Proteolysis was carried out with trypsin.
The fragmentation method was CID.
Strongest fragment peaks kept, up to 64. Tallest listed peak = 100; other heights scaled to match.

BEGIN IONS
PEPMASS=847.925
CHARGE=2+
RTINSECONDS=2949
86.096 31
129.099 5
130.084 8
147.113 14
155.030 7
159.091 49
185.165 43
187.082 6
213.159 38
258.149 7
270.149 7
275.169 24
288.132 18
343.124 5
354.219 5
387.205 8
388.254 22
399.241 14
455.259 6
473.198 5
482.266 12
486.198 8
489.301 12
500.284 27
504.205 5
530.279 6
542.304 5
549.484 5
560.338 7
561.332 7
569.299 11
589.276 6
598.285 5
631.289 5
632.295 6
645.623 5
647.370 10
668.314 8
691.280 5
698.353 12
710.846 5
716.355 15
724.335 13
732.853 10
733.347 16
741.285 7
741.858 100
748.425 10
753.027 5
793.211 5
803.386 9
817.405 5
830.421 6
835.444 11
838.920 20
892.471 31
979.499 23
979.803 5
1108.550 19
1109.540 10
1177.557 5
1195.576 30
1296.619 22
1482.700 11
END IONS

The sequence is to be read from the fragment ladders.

Since the precursor at m/z 847.925 has charge 2+, its neutral mass is 1693.835 Da.

y series | from C-terminus | start H2O + H+ (19.018):
y1 147.113: +128.095 = K
y2 275.169: +128.056 = Q
y3 388.254: +113.085 = L/I
y4 489.301: +101.047 = T
y5 560.338: +71.037 = A
y6 647.370: +87.032 = S
y7 748.425: +101.055 = T
y8 835.444: +87.019 = S
y9 892.471: +57.027 = G
y10 979.499: +87.028 = S
y11 1108.550: +129.051 = E
y12 1195.576: +87.026 = S
y13 1296.619: +101.043 = T
y14 1482.700: +186.081 = W
From the last y ion up to MH+: 212.14 = a mass that would fit L/I + V

Series: b; read from: N-terminus; start: a proton (1.007):
b2 213.159: +212.152 = a mass that would fit L/I + V
b3 399.241: +186.082 = W
b4 500.284: +101.043 = T
b6 716.355: +216.071 = a mass that would fit D + T, or E + S
b7 803.386: +87.031 = S

These steps get as far as [gap 212.152]WTSESGSTSATLQK, leaving the gaps open. L is written for L/I.

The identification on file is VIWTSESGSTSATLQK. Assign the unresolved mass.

Gap 212.152 -> VI (212.152)
Total: 1693.852 Da calculated, 1693.835 Da from the precursor.

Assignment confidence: 90%
What each peak is:
| m/z | ion |
|---|---|
| 741.86 | y14^2 |
| 159.09 | imm(W) |
| 185.17 | a2 |
| 213.16 | b2 |
| 86.10 | imm(L/I) |
| 892.47 | y9 |
| 1195.58 | y12 |
| 500.28 | b4 |
| 275.17 | y2 |
| 979.50 | y10 |
| 388.25 | y3 |
| 1296.62 | y13 |
| 838.92 | parent-18^2 |
| 1108.55 | y11 |
| 288.13 | WT internal |
| 733.35 | y14-17^2 |
| 716.36 | b6 |
| 399.24 | b3 |
| 147.11 | y1 |
| 698.35 | b6-18 |
| 489.30 | y4 |
| 835.44 | y8 |
| 569.30 | b5-18 |
| 1482.70 | y14 |
| 647.37 | y6 |
| 732.85 | y14-18^2 |
| 748.43 | y7 |
| 803.39 | b7 |
| 130.08 | y1-17 |
| 560.34 | y5 |
| 258.15 | y2-17 |
| 1177.56 | y12-18 |
| 598.29 | y12^2 |
| 504.21 | WTSE internal |